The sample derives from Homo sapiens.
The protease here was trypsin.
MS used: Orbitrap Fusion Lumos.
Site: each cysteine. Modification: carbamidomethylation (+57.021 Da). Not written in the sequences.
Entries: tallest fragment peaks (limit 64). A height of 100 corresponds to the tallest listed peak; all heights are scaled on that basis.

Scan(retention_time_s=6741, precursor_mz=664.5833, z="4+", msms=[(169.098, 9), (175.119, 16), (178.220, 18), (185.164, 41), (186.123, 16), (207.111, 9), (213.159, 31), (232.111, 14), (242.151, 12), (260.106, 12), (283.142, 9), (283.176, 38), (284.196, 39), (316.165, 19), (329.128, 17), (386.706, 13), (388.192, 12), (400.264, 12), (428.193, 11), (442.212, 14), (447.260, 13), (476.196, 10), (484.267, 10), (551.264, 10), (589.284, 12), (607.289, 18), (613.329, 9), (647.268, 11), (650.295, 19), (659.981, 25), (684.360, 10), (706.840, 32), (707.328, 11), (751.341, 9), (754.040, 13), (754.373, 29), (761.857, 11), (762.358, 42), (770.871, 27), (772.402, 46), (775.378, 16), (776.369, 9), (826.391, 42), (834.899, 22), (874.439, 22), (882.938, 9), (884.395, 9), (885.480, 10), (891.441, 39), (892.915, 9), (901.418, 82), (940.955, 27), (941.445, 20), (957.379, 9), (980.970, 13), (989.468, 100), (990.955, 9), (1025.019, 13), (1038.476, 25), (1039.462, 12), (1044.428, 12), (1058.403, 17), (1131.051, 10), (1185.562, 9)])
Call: FSVICPAVLQQLNFHPCEDRPK
Estimated confidence: almost certain
Lower-ranked matches: n/a
PTMs: only the fixed ones
Intensity explained: 50%
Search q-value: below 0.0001
Protein match: Metal cation symporter ZIP8 (SLC39A8, Q9C0K1)
Protein's organism: Homo sapiens
Neutral mass: 2654.304 Da
Order taken from the database: F1-I4, P6-A7, N13-F14, P16-D19, R20-K22
Explained peaks:
y3 +RPK 400.26
y7 901.42
y8 +H 1038.48
y10++ +NF 650.30
y11++ +L 706.84
y12++ +Q 770.87
y13++ +Q 834.90
y14++ +L 891.44
y17++ +PAV 1025.02
b4 447.26
b5 +C 607.29
b7 +PA 775.38
y7-NH3 884.40
y7-H2O++ 442.21
y12-H2O++ 761.86
y12-NH3++ 762.36
y13-NH3++ 826.39
b3-H2O 316.17
b5-H2O 589.28
a2 207.11
internal-PA 169.10
internal-VI-CO 185.16
internal-VI 213.16
internal-LQ 242.15
internal-AVL 284.20
internal-CPA 329.13
internal-CPAV 428.19